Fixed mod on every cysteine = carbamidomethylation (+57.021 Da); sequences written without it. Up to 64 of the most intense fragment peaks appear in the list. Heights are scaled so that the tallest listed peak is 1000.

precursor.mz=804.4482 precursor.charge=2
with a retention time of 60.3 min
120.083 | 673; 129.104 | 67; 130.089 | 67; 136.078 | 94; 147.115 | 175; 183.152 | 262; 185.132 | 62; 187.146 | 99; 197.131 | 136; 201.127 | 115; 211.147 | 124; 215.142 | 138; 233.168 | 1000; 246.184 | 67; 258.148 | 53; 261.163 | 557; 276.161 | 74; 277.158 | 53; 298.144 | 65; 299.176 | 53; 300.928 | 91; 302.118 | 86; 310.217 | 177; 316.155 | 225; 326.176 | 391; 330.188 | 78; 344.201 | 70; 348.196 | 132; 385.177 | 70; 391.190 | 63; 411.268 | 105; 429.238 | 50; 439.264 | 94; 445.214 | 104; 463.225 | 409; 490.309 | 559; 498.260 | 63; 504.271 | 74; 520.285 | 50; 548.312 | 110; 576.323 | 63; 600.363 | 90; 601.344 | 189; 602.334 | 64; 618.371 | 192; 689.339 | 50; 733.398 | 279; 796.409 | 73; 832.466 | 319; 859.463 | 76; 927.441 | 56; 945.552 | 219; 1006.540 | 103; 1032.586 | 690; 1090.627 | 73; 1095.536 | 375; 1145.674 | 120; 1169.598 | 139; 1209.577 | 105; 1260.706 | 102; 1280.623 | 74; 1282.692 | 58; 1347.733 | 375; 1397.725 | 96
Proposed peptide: FLSDISLVDQPFVK
Conf.: 99%
Modifications: none | Molecular formula: C76H118N16O22 | Calculated mass: 1606.8607 Da | Share of listed intensity explained: 63% | Bonds covered: 11 of 13 | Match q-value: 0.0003 | From protein: Elongation factor Ts (tsf, A0A1D2K631) | Species: Brochothrix thermosphacta
Identified fragments: a(2) (233.17), y(9) (1032.59), imm. F (120.08), y(4) (490.31), b(2) (261.16), b(4) (463.23), y(12) (1347.73), y(7) (832.47), y(6) (733.40), int(LSD) (316.16), y(8) (945.55), y(5) (618.37), y(5)-NH3 (601.34), y(1) (147.12), b(3) (348.20), y(10) (1145.67), int(LS) (201.13), b(4)-H2O (445.21), y(11) (1260.71), b(3)-H2O (330.19), int(PFV) (344.20), y(2) (246.18), y(1)-NH3 (130.09), y(1)-H2O (129.10), int(LSD-H2O) (298.14), int(LSDI) (429.24)
Another precursor seems to contribute: ITLANPAMFELMEK, charge 2, m/z 804.42; its peaks: b(2) (215.14), y(2) (276.16), y(4) (520.29), y(7) (927.44), y(9) (1095.54), y(10) (1209.58), y(11) (1280.62)

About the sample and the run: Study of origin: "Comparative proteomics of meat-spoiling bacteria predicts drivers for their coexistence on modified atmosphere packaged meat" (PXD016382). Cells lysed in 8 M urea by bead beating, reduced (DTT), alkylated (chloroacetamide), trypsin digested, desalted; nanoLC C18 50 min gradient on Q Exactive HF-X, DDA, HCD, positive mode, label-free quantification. Protein digestion was performed with trypsin. Note that the data were acquired on Q Exactive HF-X with HCD fragmentation.